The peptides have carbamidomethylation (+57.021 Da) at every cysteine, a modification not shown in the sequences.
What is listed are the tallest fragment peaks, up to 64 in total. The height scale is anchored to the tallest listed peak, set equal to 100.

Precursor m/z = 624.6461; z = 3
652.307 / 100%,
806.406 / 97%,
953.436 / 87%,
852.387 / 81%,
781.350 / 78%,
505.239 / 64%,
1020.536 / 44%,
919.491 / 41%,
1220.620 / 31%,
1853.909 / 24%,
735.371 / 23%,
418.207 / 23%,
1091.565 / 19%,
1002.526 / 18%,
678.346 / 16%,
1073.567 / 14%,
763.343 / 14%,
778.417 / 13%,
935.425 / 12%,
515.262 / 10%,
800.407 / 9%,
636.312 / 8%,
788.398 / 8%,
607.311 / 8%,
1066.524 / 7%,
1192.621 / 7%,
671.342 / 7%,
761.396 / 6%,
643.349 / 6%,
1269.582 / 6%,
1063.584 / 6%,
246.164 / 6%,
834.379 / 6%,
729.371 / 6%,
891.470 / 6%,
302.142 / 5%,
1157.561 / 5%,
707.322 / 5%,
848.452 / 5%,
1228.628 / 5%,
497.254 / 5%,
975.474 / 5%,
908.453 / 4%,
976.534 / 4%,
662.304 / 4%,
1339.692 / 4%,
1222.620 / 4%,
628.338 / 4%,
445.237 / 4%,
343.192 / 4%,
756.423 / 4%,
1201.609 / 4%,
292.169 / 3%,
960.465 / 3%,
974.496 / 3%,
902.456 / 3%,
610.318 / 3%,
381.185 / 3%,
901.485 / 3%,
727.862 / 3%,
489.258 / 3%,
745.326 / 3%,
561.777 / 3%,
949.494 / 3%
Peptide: YKTDVAGAITAEFSGDAR 0.99
Elemental formula: C81H126N22O29
Precursor mass error: +5.5 ppm
Bonds covered: 11 of 17
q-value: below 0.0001
Measured neutral mass: 1870.916 Da
Order taken from the database: Y1-K2, T3-V5, G15-R18
Fragment assignments: y6 652.307, b8 806.406, y9 953.436, y8 852.387, y7 781.350, y5 505.239, b10 1020.536, b9 919.491, b12 1220.620, b7 735.371, y4 418.207, b11 1091.565, b10-H2O 1002.526, b6 678.346, b11-H2O 1073.567, y7-H2O 763.343, a8 778.417, y9-H2O 935.425, b8-H2O 788.398, b5 607.311, y10 1066.524, a12 1192.621, a11 1063.584, y8-H2O 834.379, b2 292.169, b9-NH3 902.456, b9-H2O 901.485, b14 2+ 727.862

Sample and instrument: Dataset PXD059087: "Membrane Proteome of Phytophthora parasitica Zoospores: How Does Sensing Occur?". This sample is of Phytophthora nicotianae origin. Recorded for this sample: material: zoospore flagella membrane fraction; time: zoospore stage; medium: V8 liquid medium, then 2% water agar for 7 days, zoospores released in water; extract: membrane-enriched (Mem-PER), SDS-PAGE gel band in-gel tryptic digest. Enzyme used for proteolysis: trypsin. MS/MS acquired on timsTOF Pro.